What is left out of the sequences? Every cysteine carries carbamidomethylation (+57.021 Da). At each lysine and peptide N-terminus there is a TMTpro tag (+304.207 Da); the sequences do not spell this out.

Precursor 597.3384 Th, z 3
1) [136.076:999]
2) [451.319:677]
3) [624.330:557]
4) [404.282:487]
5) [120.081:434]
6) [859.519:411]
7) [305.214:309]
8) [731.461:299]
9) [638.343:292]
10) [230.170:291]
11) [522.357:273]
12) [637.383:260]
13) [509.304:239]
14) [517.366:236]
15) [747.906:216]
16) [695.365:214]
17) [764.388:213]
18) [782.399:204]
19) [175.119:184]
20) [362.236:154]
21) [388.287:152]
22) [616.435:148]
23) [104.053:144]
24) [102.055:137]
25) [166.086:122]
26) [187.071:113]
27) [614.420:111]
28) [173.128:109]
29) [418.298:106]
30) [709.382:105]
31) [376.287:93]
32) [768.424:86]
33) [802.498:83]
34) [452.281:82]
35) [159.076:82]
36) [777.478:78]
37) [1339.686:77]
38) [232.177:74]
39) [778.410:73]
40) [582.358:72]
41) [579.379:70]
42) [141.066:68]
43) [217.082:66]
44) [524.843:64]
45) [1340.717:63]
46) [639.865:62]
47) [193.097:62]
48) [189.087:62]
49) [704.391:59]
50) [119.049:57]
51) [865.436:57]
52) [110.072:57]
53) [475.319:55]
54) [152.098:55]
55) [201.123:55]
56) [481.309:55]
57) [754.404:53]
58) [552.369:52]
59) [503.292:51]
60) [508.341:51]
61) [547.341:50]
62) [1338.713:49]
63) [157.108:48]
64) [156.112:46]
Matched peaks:
104.053: imm M
136.076: imm Y
159.076: internal DA-CO
187.071: internal DA
305.214: intact tag
376.287: a1
404.282: b1
451.319: y1
517.366: b2
522.357: y2
616.435: b3
637.383: y3
731.461: b4
768.424: y4
802.498: b5
859.519: b6
1339.686: b10
Proposed peptide: VLVDAGYMDAK (0.99)
Elemental formula: C68[13C]14H134N14[15N]4O23S
Precursor mass error: -0.4 ppm
Backbone bonds with an ion: 10 of 10
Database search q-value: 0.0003
Residues the ladder does not order: none
Looks chimeric with: GFDASLSEDDIKNTLR, charge 4, m/z 598.08; its peaks: y1 175.119, y4 503.292, b2 509.304, b3 624.330, b4 695.365, b5 782.399

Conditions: Sample from Arabidopsis thaliana. Recorded for this sample: material: seedlings; medium: MS solid medium. Proteins were digested with trypsin. Tandem mass spectra were obtained on Q Exactive HF by means of HCD fragmentation.